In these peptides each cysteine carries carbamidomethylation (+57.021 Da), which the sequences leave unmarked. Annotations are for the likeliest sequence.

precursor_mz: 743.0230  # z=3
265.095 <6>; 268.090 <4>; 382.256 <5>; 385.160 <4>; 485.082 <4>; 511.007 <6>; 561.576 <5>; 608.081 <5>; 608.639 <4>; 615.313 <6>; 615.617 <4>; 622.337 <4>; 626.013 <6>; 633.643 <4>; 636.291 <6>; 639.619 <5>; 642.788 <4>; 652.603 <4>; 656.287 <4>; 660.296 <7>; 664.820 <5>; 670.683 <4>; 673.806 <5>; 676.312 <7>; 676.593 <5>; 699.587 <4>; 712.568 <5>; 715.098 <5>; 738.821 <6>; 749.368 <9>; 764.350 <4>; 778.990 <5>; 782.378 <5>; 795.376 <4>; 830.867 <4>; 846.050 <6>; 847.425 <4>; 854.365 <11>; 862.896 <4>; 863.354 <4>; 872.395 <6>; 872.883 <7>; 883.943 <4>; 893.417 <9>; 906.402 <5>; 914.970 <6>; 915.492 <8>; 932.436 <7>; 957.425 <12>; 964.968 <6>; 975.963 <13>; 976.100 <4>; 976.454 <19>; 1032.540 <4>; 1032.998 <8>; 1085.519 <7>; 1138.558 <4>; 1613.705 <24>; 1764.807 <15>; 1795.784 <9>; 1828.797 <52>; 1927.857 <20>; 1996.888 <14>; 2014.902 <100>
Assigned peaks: 957.425 = y7+, 1085.519 = y8+ +K, 1613.705 = y12+, 1828.797 = y14+ +SQ, 1927.857 = y15+ +V, 2014.902 = y16+ +S, 976.454 = b16++, 673.806 = y10-NH3++, 1764.807 = y14-CH4SO+, 906.402 = y14-NH3++, 1996.888 = y16-H2O+, 847.425 = b8-NH3+
ID: VLSVSQSYYDKYEM(ox)EITR
Conf.: 0.90
Close rivals: none close
Modified residues: oxidation on M14
Formula: C98H151N23O34S
Calculated mass: 2226.0515 Da
Intensity explained: 49%
Bond coverage: 7 of 17
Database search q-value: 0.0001
Measured neutral mass: 2226.047 Da

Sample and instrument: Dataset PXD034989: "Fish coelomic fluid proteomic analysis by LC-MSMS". Protease: trypsin. The peptides were measured on timsTOF Pro.